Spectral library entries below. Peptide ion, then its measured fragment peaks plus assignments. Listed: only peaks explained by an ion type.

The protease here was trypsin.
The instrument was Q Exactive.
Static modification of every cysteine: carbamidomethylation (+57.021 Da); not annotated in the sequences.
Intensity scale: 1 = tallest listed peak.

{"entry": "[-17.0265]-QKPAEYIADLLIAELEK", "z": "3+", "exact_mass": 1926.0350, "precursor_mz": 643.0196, "moz": [147.113, 201.124, 229.119, 240.135, 258.145, 314.171, 389.240, 537.269, 574.288, 589.320, 700.329, 702.405, 813.414, 815.486, 999.473], "rel": [0.099, 0.222, 0.112, 0.126, 0.258, 0.123, 0.210, 0.238, 0.146, 1.000, 0.218, 0.917, 0.205, 0.316, 0.971], "ion": ["y1", "internal-DL-CO", "internal-DL", "b2", "y2-H2O", "internal-IAE", "y3", "b5", "internal-PAEYI", "y5", "b6", "y6", "b7", "y7", "b9"]}
Posterior probability: 0.99

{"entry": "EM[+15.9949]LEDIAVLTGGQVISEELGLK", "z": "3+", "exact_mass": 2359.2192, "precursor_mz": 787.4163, "moz": [129.103, 130.087, 147.113, 216.099, 243.110, 259.075, 277.086, 299.207, 317.219, 344.157, 358.160, 372.158, 430.301, 616.226, 688.390, 729.320, 747.330, 775.417, 800.353, 818.356, 888.508, 917.437, 987.571, 1229.671, 1330.707], "rel": [0.243, 0.150, 0.514, 0.124, 0.213, 0.433, 0.113, 0.712, 0.319, 0.344, 0.243, 0.366, 0.366, 0.342, 0.126, 0.120, 0.119, 0.929, 0.141, 0.351, 1.000, 0.129, 0.308, 0.166, 0.118], "ion": ["y1-H2O", "y1-NH3", "y1", "internal-TGG", "internal-GGQ", "b2-H2O", "b2", "y3-H2O", "y3", "internal-TGGQ", "internal-LED", "b3-H2O", "y4", "b5-H2O", "y6", "b6-H2O", "b6", "y7", "b7-H2O", "b7", "y8", "b8", "y9", "y12", "y13"]}
Posterior probability: 0.99

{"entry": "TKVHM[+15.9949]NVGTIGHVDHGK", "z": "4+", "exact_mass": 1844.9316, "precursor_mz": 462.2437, "moz": [130.087, 147.113, 186.124, 204.135, 230.151, 323.183, 337.672, 341.194, 346.679, 352.163, 364.182, 409.185, 431.730, 438.210, 456.219, 466.279, 498.213, 506.582, 537.279, 555.289, 692.346, 731.357, 749.370, 862.454, 963.508, 1002.513, 1020.521], "rel": [0.133, 0.152, 0.157, 0.230, 0.082, 0.054, 0.083, 0.466, 0.114, 0.132, 0.051, 0.183, 0.098, 0.058, 0.230, 0.086, 0.071, 0.057, 0.094, 0.418, 0.146, 0.140, 1.000, 0.138, 0.061, 0.084, 0.441], "ion": ["y1-NH3", "y1", "y2-H2O", "y2", "b2", "y3-H2O", "y6-H2O++", "y3", "y6++", "internal-HVD", "b6++", "internal-GHVD", "y8++", "y4-H2O", "y4", "b4", "internal-VHM[+15.9949]N", "y14+++", "y5-H2O", "y5", "y6", "y7-H2O", "y7", "y8", "y9", "y10-H2O", "y10"]}
Posterior probability: 0.90